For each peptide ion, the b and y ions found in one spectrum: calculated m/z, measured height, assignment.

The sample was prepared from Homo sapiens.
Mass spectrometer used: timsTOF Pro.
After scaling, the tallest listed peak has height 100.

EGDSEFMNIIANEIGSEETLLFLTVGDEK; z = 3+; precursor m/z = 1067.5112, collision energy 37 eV
448.204 100 y4
518.173 44 b5
547.272 69 y5
648.320 70 y6
761.404 15 y7
908.472 40 y8
1023.409 45 b9
1134.641 33 y10

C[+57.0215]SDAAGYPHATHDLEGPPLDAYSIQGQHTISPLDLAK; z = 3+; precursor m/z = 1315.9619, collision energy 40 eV
331.234 59 y3
656.398 86 y6
725.256 8 b7
760.925 91 y14^2
804.441 66 y15^2
959.368 100 b9
1052.955 83 b20^2
1161.110 8 y22^2
1279.700 82 y12
1362.603 13 b26^2

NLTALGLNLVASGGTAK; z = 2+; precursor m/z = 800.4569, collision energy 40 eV
228.134 50 b2
319.198 27 y3
329.182 62 b3
400.219 33 b4
433.241 34 y5
513.303 60 b5
520.273 47 y6
570.325 19 b6
591.310 100 y7
683.409 28 b7
690.378 56 y8
797.452 36 b8
803.462 30 y9
910.536 34 b9
917.505 35 y10
1009.604 17 b10
1030.589 29 y11
1087.611 12 y12
1200.695 41 y13
1271.732 16 y14
1372.779 9 y15

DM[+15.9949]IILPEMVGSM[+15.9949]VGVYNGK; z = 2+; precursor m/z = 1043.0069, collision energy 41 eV
263.070 33 b2
376.154 52 b3
481.241 65 y4
489.238 100 b4
602.322 54 b5
637.330 41 y6
736.399 23 y7
959.458 9 b8
970.466 32 y9
1027.488 28 y10
1058.526 17 b9
1126.556 52 y11
1483.692 16 y14

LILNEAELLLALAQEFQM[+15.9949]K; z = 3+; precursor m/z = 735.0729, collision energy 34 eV
227.175 100 b2
569.275 23 y4
654.382 8 b6
783.425 37 b7
826.376 41 y6
896.509 37 b8
897.413 42 y7
1009.593 14 b9
1010.498 37 y8
1081.535 33 y9
1122.677 39 b10

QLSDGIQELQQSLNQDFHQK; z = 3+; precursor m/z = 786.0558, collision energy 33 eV
242.150 81 b2
275.171 53 y2
329.182 77 b3
501.230 44 b5
559.299 72 y4
614.314 55 b6
622.805 100 y10^2
674.326 59 y5
686.834 74 y11^2
802.384 49 y6
807.897 53 y13^2
871.416 34 b8
871.926 66 y14^2
916.427 47 y7
956.979 41 y16^2
1014.493 42 y17^2
1058.009 27 y18^2
1116.543 19 y9

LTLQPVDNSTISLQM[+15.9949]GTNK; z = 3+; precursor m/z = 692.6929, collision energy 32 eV
261.156 43 y2
347.663 72 y6^2
362.203 50 y3
404.205 57 y7^2
419.225 38 y4
447.721 73 y8^2
456.282 40 b4
553.334 46 b5
566.260 12 y5
652.403 19 b6
694.319 43 y6
712.838 36 y13^2
767.430 28 b7
807.403 21 y7
810.898 54 y15^2
874.928 40 y16^2
881.473 26 b8
894.435 100 y8
968.505 31 b9
1007.519 14 y9
1069.552 17 b10

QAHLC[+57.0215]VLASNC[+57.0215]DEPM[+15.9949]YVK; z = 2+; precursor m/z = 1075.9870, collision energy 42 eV
337.162 56 b3
409.245 94 y3
450.246 95 b4
610.277 52 b5
653.333 65 y5
709.345 63 b6
782.375 88 y6
822.429 52 b7
893.466 76 b8
1254.572 79 b11
1258.508 62 y10
1329.545 100 y11

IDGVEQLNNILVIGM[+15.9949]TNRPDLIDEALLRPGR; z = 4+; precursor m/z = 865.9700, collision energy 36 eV
286.140 47 b3
329.193 26 y3
385.208 30 b4
642.309 45 b6
755.393 39 b7
869.436 27 b8
1020.536 100 y18^2
1026.569 47 y9
1077.078 38 y19^2
1096.563 37 b10

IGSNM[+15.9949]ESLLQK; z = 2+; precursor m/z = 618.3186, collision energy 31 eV
275.171 86 y2
388.255 90 y3
501.340 46 y4
519.223 90 b5
735.298 100 b7
848.382 55 b8
961.466 69 b9

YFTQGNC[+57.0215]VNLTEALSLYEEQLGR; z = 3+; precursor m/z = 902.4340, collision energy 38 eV
345.224 61 y3
447.719 77 y7^2
473.283 53 y4
504.261 19 y8^2
540.245 26 b4
547.777 59 y9^2
602.326 61 y5
604.320 30 y10^2
711.310 14 b6
731.368 48 y6
871.340 21 b7
894.432 100 y7
970.409 35 b8
1007.516 39 y8
1083.528 19 y19^2
1084.452 12 b9
1094.548 28 y9
1197.536 35 b10
1207.632 11 y10
1278.669 5 y11
1407.711 31 y12
1498.663 12 b13